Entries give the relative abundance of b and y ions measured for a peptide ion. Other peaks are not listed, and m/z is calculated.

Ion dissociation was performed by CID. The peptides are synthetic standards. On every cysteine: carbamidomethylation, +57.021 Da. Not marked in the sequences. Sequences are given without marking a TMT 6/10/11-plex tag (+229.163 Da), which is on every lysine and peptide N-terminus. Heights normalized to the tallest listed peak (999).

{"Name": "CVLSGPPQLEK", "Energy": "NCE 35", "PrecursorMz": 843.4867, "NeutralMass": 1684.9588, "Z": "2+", "ms2": [[1310.698,290,"b10"],[1296.772,230,"y10"],[1197.704,490,"y9"],[1181.655,130,"b9"],[1084.620,859,"y8"],[1068.571,130,"b8"],[997.588,819,"y7"],[940.567,999,"y6"],[746.461,809,"y4"],[689.385,729,"b4"],[618.402,220,"y3"],[602.353,799,"b3"],[505.318,250,"y2"],[499.298,10,"y7²⁺"],[489.269,639,"b2"],[422.260,10,"y5²⁺"],[390.201,579,"b1"],[376.276,440,"y1"]]}

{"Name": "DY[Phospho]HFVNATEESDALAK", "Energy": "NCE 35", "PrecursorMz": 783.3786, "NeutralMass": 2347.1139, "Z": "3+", "ms2": [[1263.663,10,"y10"],[1192.626,40,"y9"],[1156.503,20,"b7"],[1091.578,40,"y8"],[1085.465,20,"b6"],[1002.469,40,"y15²⁺"],[986.930,709,"b15²⁺"],[971.423,60,"b5"],[962.536,90,"y7"],[951.411,919,"b14²⁺"],[894.869,999,"b13²⁺"],[880.954,20,"y14²⁺"],[872.354,30,"b4"],[859.351,490,"b12²⁺"],[833.493,110,"y6"],[812.425,10,"y13²⁺"],[801.837,60,"b11²⁺"],[758.321,320,"b10²⁺"],[746.461,130,"y5"],[738.891,40,"y12²⁺"],[725.286,50,"b3"],[693.800,100,"b9²⁺"],[689.357,30,"y11²⁺"],[632.335,70,"y10²⁺"],[631.434,170,"y4"],[629.279,40,"b8²⁺"],[596.817,10,"y9²⁺"],[588.227,20,"b2"],[578.755,80,"b7²⁺"],[560.397,280,"y3"],[543.236,90,"b6²⁺"],[486.215,40,"b5²⁺"],[447.313,529,"y2"],[436.681,20,"b4²⁺"],[376.276,340,"y1"],[345.197,20,"b1"]]}

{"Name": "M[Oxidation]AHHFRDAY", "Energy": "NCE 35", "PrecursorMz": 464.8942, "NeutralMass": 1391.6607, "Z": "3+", "ms2": [[808.374,100,"y6"],[671.315,280,"y5"],[606.301,80,"b8²⁺"],[585.302,300,"b3"],[570.782,90,"b7²⁺"],[524.246,50,"y4"],[508.738,20,"y8²⁺"],[448.243,400,"b2"],[435.218,260,"b5²⁺"],[404.690,999,"y6²⁺"],[377.206,30,"b1"],[368.145,10,"y3"],[361.684,80,"b4²⁺"],[293.154,60,"b3²⁺"],[253.118,50,"y2"],[182.081,200,"y1"]]}

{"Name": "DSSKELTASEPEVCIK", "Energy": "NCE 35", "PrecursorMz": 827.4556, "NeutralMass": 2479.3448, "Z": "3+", "ms2": [[1506.805,80,"b10"],[1475.798,20,"y11"],[1377.763,20,"b9"],[1362.714,30,"y10"],[1290.731,20,"b8"],[1261.666,40,"y9"],[1219.693,10,"b7"],[1190.629,80,"y8"],[1118.646,20,"b6"],[1103.597,40,"y7"],[1068.585,60,"y15²⁺"],[1053.045,50,"b15²⁺"],[1025.069,20,"y14²⁺"],[1005.562,10,"b5"],[996.503,70,"b14²⁺"],[981.553,10,"y13²⁺"],[974.554,679,"y6"],[916.488,130,"b13²⁺"],[877.501,50,"y5"],[876.519,10,"b4"],[866.954,210,"b12²⁺"],[802.924,20,"y12²⁺"],[802.433,40,"b11²⁺"],[753.906,999,"b10²⁺"],[748.459,160,"y4"],[689.385,150,"b9²⁺"],[681.860,10,"y10²⁺"],[649.390,210,"y3"],[645.869,230,"b8²⁺"],[610.350,120,"b7²⁺"],[559.827,90,"b6²⁺"],[503.284,140,"b5²⁺"],[489.360,110,"y2"],[487.781,90,"y6²⁺"],[438.763,20,"b4²⁺"],[376.276,120,"y1"],[345.197,40,"b1"]]}

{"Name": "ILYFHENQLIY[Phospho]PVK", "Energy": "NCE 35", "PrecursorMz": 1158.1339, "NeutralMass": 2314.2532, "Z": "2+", "ms2": [[1973.014,50,"y13"],[1939.992,240,"b13"],[1859.929,140,"y12"],[1840.924,10,"b12"],[1743.871,619,"b11"],[1696.866,160,"y11"],[1549.798,260,"y10"],[1500.841,959,"b10"],[1412.739,70,"y9"],[1387.757,500,"b9"],[1283.696,280,"y8"],[1274.673,410,"b8"],[1169.653,10,"y7"],[1146.615,140,"b7"],[1041.595,350,"y6"],[1032.572,519,"b6"],[987.010,240,"y13²⁺"],[970.500,50,"b13²⁺"],[930.468,100,"y12²⁺"],[928.511,370,"y5"],[920.965,20,"b12²⁺"],[903.529,340,"b5"],[872.439,100,"b11²⁺"],[848.937,80,"y11²⁺"],[815.427,859,"y4"],[775.402,40,"y10²⁺"],[766.470,440,"b4"],[750.924,50,"b10²⁺"],[706.873,30,"y9²⁺"],[694.382,60,"b9²⁺"],[637.840,60,"b8²⁺"],[619.402,410,"b3"],[585.330,10,"y7²⁺"],[573.811,210,"b7²⁺"],[572.397,999,"y3"],[475.344,50,"y2"],[456.338,210,"b2"],[376.276,500,"y1"],[343.254,60,"b1"]]}

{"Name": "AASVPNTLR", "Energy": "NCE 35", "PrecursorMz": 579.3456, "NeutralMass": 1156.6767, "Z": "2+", "ms2": [[983.572,220,"b8"],[870.488,190,"b7"],[857.484,400,"y8"],[786.447,250,"y7"],[769.441,150,"b6"],[699.415,140,"y6"],[655.398,20,"b5"],[600.346,320,"y5"],[558.345,999,"b4"],[503.294,10,"y4"],[459.276,350,"b3"],[429.246,10,"y8²⁺"],[389.251,30,"y3"],[372.244,190,"b2"],[301.207,210,"b1"],[300.677,10,"y5²⁺"],[288.203,40,"y2"],[175.119,110,"y1"]]}